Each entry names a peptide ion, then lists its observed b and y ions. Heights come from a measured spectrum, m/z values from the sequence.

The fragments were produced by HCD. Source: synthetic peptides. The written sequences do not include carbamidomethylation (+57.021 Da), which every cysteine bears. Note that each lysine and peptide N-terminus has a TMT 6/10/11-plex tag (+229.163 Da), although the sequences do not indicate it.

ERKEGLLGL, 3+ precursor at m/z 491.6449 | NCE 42
132.102 | 999 [y1]
189.123 | 946 [y2]
258.161 | 105 [b2^2]
302.207 | 105 [y3]
359.213 | 184 [b1]
436.790 | 53 [b3^2]
501.311 | 263 [b4^2]
515.314 | 158 [b2]
529.822 | 736 [b5^2]
557.861 | 79 [y8^2]
586.364 | 762 [b6^2]
601.356 | 263 [y6]
642.906 | 184 [b7^2]
671.416 | 158 [b8^2]

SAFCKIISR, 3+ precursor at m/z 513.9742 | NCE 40
175.119 | 609 [y1]
262.151 | 120 [y2]
317.202 | 170 [b1]
375.235 | 100 [y3]
388.239 | 340 [b2]
423.292 | 40 [y5^2]
488.319 | 90 [y4]
503.307 | 70 [y6^2]
526.802 | 999 [b5^2]
535.308 | 220 [b3]
576.842 | 120 [y7^2]
583.344 | 460 [b6^2]
612.360 | 160 [y8^2]
639.886 | 160 [b7^2]
683.402 | 310 [b8^2]
695.338 | 110 [b4]
845.577 | 20 [y5]
1005.608 | 40 [y6]
1165.680 | 10 [b6]

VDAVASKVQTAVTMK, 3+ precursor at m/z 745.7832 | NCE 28
444.266 | 999 [b2]
565.353 | 500 [b7^2]
608.364 | 500 [y3]
614.887 | 999 [b8^2]
678.916 | 999 [b9^2]
729.440 | 500 [b10^2]
764.959 | 999 [b11^2]
814.493 | 500 [b12^2]
896.542 | 500 [y13^2]

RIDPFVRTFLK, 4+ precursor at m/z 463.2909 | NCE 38
193.639 | 50 [b1^2]
307.695 | 999 [b3^2]
369.242 | 20 [y4^2]
376.276 | 90 [y1]
386.271 | 20 [b1]
429.755 | 30 [b5^2]
479.290 | 10 [b6^2]
489.360 | 50 [y2]
496.826 | 30 [y6^2]
570.361 | 40 [y7^2]
614.382 | 20 [b3]
618.887 | 519 [y8^2]
636.428 | 30 [y3]
737.476 | 30 [y4]

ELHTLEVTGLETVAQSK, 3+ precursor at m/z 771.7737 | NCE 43
305.182 | 350 [b3^2]
355.705 | 729 [b4^2]
359.213 | 220 [b1]
376.276 | 300 [y1]
412.247 | 210 [b5^2]
463.308 | 460 [y2]
472.297 | 330 [b2]
476.769 | 999 [b6^2]
526.303 | 130 [b7^2]
576.827 | 30 [b8^2]
591.366 | 230 [y3]
605.337 | 170 [b9^2]
609.356 | 250 [b3]
662.403 | 380 [y4]
710.403 | 160 [b4]
761.472 | 80 [y5]
823.488 | 80 [b5]
862.520 | 70 [y6]
952.530 | 140 [b6]
991.562 | 30 [y7]
1051.599 | 40 [b7]
1161.668 | 10 [y9]
1209.668 | 20 [b9]

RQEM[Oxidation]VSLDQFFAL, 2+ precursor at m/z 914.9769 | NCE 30
132.102 | 20 [y1]
203.139 | 80 [y2]
350.207 | 40 [y3]
386.271 | 30 [b1]
488.758 | 30 [b6^2]
497.276 | 20 [y4]
514.330 | 20 [b2]
545.300 | 30 [b7^2]
602.813 | 769 [b8^2]
625.334 | 40 [y5]
643.372 | 60 [b3]
666.843 | 749 [b9^2]
740.361 | 999 [y6]
790.408 | 30 [b4]
813.911 | 829 [b11^2]
849.430 | 599 [b12^2]
889.476 | 50 [b5]
976.508 | 20 [b6]
1089.592 | 40 [b7]
1204.619 | 160 [b8]
1332.678 | 120 [b9]
1479.746 | 110 [b10]
1626.815 | 10 [b11]

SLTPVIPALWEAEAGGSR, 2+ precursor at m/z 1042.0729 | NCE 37
175.119 | 80 [y1]
262.151 | 20 [y2]
317.202 | 639 [b1]
319.172 | 20 [y3]
376.194 | 60 [y4]
430.286 | 749 [b2]
447.231 | 300 [y5]
531.334 | 999 [b3]
576.274 | 30 [y6]
622.307 | 10 [y12^2]
628.387 | 20 [b4]
647.311 | 210 [y7]
727.455 | 460 [b5]
776.353 | 50 [y8]
840.539 | 310 [b6]
962.433 | 60 [y9]
1008.629 | 30 [b8]
1075.517 | 30 [y10]
1121.713 | 40 [b9]
1146.554 | 30 [y11]
1243.607 | 460 [y12]
1356.691 | 70 [y13]
1455.759 | 20 [y14]
1552.812 | 280 [y15]
1653.859 | 40 [y16]
1766.944 | 20 [y17]

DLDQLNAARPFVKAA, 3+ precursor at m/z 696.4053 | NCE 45
161.092 | 10 [y2]
345.197 | 999 [b1]
458.281 | 240 [b2]
518.350 | 270 [y3]
573.308 | 939 [b3]
580.361 | 20 [y9^2]
613.838 | 30 [b9^2]
617.418 | 130 [y4]
693.925 | 10 [y11^2]
701.367 | 549 [b4]
735.899 | 10 [b11^2]
757.954 | 70 [y12^2]
764.487 | 70 [y5]
785.433 | 20 [b12^2]
814.451 | 170 [b5]
815.467 | 60 [y13^2]
861.540 | 230 [y6]
872.009 | 30 [y14^2]
928.494 | 140 [b6]
999.531 | 60 [b7]
1070.568 | 50 [b8]
1273.758 | 20 [y10]

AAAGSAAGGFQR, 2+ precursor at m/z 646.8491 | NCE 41
175.119 | 999 [y1]
301.207 | 919 [b1]
303.178 | 110 [y2]
372.244 | 669 [b2]
443.282 | 350 [b3]
450.246 | 60 [y3]
500.303 | 250 [b4]
507.267 | 90 [y4]
564.289 | 140 [y5]
587.335 | 579 [b5]
635.326 | 140 [y6]
658.372 | 659 [b6]
706.363 | 140 [y7]
729.409 | 370 [b7]
786.431 | 340 [b8]
793.395 | 100 [y8]
843.452 | 749 [b9]
850.417 | 360 [y9]
921.454 | 420 [y10]
990.521 | 120 [b10]
992.491 | 559 [y11]

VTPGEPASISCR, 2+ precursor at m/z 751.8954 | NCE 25
175.119 | 150 [y1]
329.239 | 899 [b1]
335.150 | 30 [y2]
422.182 | 50 [y3]
430.286 | 999 [b2]
535.266 | 20 [y4]
537.256 | 20 [y10^2]
584.361 | 20 [b4]
587.780 | 110 [y11^2]
622.298 | 20 [y5]
713.403 | 430 [b5]
790.388 | 350 [y7]
881.493 | 30 [b7]
968.525 | 20 [b8]
976.452 | 20 [y9]
1073.504 | 300 [y10]
1081.609 | 40 [b9]
1168.641 | 10 [b10]
1174.552 | 170 [y11]

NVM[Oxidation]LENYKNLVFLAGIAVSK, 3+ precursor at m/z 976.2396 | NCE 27
376.276 | 461 [y1]
463.308 | 615 [y2]
562.376 | 461 [y3]
633.413 | 692 [y4]
746.497 | 154 [y5]
790.929 | 154 [b9^2]
803.519 | 768 [y6]
847.471 | 307 [b10^2]
874.556 | 538 [y7]
897.005 | 999 [b11^2]
987.640 | 307 [y8]
1027.081 | 692 [b13^2]
1048.138 | 230 [y15^2]
1062.600 | 922 [b14^2]
1091.111 | 384 [b15^2]
1134.708 | 307 [y9]
1147.653 | 461 [b16^2]
1183.171 | 384 [b17^2]
1232.706 | 307 [b18^2]
1276.222 | 230 [b19^2]

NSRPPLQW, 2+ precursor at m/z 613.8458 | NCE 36
205.097 | 147 [y1]
333.156 | 115 [y2]
344.213 | 311 [b1]
391.230 | 65 [b5^2]
431.245 | 164 [b2]
447.772 | 197 [b6^2]
511.801 | 524 [b7^2]
587.346 | 279 [b3]
640.345 | 999 [y5]
796.446 | 98 [y6]
883.478 | 508 [y7]
894.536 | 164 [b6]
1022.594 | 98 [b7]